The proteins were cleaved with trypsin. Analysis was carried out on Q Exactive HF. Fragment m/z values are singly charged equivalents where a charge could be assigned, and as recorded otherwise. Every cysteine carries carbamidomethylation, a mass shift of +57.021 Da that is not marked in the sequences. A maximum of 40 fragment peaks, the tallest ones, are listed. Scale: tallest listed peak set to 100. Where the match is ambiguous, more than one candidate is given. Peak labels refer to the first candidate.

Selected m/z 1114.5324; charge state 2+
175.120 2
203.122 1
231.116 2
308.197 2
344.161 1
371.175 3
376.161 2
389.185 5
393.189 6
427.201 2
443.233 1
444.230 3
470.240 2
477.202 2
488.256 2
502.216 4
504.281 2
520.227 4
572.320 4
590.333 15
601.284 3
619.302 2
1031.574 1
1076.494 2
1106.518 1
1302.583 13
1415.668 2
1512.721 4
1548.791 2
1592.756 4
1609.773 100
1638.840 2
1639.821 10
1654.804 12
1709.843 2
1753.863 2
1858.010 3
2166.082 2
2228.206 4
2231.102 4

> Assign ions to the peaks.
175.120 y1 +R
504.281 y4 +ELS
1076.494 y9
1302.583 y11 +PE
1415.668 y12 +L
1512.721 y13 +P
231.116 b2 +MV
389.185 b4 +GT
520.227 b5 +M
619.302 b6 +V
1609.773 b15
371.175 b4-H2O
502.216 b5-H2O
601.284 b6-H2O
1592.756 b15-NH3
203.122 a2
308.197 internal PPL

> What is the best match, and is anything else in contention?
1. MVGTMVPPLPEAEQEDELSR [0.99]

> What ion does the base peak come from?
The m/z 1609.773 peak is b15, meaning the first 15 residues (MVGTMVPPLPEAEQE), charge 1+.